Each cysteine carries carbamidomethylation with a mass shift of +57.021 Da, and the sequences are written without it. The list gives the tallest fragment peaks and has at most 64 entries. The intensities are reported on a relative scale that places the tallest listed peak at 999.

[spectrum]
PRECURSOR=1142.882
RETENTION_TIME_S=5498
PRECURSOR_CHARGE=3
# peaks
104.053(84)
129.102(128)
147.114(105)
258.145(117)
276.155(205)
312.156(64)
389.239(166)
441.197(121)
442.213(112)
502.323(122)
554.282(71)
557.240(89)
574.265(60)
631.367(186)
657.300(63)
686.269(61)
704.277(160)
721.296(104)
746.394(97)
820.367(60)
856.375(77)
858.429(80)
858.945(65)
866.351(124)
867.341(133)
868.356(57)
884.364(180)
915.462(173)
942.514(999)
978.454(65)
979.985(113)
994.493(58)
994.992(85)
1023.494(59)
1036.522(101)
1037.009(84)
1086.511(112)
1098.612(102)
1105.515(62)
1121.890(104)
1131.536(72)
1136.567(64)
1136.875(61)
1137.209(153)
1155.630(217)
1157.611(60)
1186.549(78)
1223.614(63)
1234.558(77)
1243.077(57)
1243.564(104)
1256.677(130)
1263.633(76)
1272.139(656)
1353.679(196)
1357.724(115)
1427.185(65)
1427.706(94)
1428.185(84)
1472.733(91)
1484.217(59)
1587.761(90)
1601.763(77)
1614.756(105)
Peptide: LGMGTNM[+15.9949]YPSSSLLENKDDTTGGVPVDELIEK
Chance of being right: 99%
Mods: oxidation on M7; Explained intensity: 81%; Precursor neutral mass: 3425.624 Da; Order not shown by the fragments: L1-T5, S12-L13, G23-V24, P25-V26
Fragment ions:
147.114	y1
276.155	y2
389.239	y3
502.323	y4
631.367	y5
746.394	y6
942.514	y8
1098.612	y10
1155.630	y11
1256.677	y12
1357.724	y13
1472.733	y14
1587.761	y15
858.429	y16(2+)
915.462	y17(2+)
979.985	y18(2+)
1036.522	y19(2+)
1136.567	y21(2+)
1223.614	y23(2+)
1272.139	y24(2+)
1353.679	y25(2+)
1427.185	y26(2+)
1484.217	y27(2+)
574.265	b6
721.296	b7
884.364	b8
1243.077	b24(2+)
129.102	y1-18
258.145	y2-18
1263.633	y24-17(2+)
442.213	b5-18
557.240	b6-17
657.300	b7-64
704.277	b7-17
820.367	b8-64
866.351	b8-18
867.341	b8-17
1234.558	b24-17(2+)
856.375	a8
1136.875	precursor-18(3+)
1137.209	precursor-17(3+)
312.156	PVD internal
441.197	PVDE internal
554.282	PVDEL internal
104.053	immonium M

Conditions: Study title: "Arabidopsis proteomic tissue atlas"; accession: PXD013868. organism=Arabidopsis thaliana. Experimental condition: strain: Columbia-0; genotype: wild type. The protease used was trypsin. Spectra were acquired by HCD fragmentation; the instrument was Q Exactive HF.